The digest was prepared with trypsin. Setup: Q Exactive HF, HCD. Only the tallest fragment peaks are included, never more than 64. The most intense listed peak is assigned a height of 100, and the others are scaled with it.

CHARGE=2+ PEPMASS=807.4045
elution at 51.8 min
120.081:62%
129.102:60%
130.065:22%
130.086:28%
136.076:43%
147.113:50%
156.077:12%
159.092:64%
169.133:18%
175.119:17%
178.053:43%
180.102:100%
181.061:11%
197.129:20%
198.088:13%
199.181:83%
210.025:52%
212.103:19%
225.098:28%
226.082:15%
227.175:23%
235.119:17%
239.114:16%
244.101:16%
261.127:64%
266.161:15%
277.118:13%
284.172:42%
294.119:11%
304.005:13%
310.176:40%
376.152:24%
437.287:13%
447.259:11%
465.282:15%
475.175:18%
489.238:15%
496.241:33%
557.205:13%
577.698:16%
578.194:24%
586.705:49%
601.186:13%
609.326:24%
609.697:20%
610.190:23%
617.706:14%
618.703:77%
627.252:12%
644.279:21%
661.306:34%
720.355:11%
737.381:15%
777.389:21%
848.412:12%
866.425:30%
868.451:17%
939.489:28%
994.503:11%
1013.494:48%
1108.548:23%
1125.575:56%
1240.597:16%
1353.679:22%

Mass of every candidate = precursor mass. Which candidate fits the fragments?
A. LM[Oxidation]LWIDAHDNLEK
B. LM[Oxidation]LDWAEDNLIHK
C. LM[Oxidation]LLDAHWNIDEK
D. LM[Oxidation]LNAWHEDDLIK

Choice B (LM[Oxidation]LDWAEDNLIHK).

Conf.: firm, 99%
Labelled peaks:
  261.127 b2
  159.092 W immonium
  129.102 y1-H2O
  1125.575 y9
  147.113 y1
  284.172 y2
  939.489 y8
  130.086 y1-NH3
  376.152 int(M[Oxidation]LD)
  1108.548 y9-NH3
  1353.679 y11
  197.129 b2-CH4SO
  868.451 y7
  1240.597 y10
  266.161 y2-H2O
  489.238 b4